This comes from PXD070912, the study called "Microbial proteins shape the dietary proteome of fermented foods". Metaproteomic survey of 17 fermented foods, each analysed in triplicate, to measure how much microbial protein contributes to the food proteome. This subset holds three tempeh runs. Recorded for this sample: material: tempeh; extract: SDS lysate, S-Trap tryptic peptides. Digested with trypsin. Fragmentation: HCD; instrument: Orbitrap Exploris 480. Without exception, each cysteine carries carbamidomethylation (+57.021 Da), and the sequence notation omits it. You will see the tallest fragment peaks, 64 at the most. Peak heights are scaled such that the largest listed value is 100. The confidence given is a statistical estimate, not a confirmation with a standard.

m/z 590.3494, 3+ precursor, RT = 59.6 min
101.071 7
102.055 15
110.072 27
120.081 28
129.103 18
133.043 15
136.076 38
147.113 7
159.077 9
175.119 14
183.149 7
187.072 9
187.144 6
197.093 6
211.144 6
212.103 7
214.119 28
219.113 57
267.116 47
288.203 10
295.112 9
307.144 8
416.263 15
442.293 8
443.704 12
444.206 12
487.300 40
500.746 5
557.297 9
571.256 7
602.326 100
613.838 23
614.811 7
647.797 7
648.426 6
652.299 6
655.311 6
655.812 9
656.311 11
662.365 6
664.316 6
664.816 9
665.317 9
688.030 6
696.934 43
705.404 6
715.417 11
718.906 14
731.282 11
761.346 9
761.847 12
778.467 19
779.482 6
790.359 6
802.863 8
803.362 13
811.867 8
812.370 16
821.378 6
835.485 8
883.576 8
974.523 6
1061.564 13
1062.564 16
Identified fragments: y1 +K = 147.113, y3²⁺ +II = 187.144, y7 = 883.576, y7²⁺ = 442.293, y12²⁺ = 696.934, y13²⁺ +Y = 778.467, y14²⁺ +N = 835.485, b2 +VN = 214.119, y1-H2O = 129.103, b2-NH3 = 197.093, E immonium = 102.055, Y immonium = 136.076
Sequences that fit: {"VNYPIIADPKREIIK": 0.90}
Modifications: none
Error: +0.9 ppm
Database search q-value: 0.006
Measured neutral mass: 1768.026 Da
Further peaks fit a co-eluting peptide: YMPNHAMTPHISGTTIDAQLR (4+), giving y1 = 175.119, y2 = 288.203, b2 = 295.112, y3 = 416.263, y4 = 487.300, y5 = 602.326, y9 = 974.523, y10 = 1061.564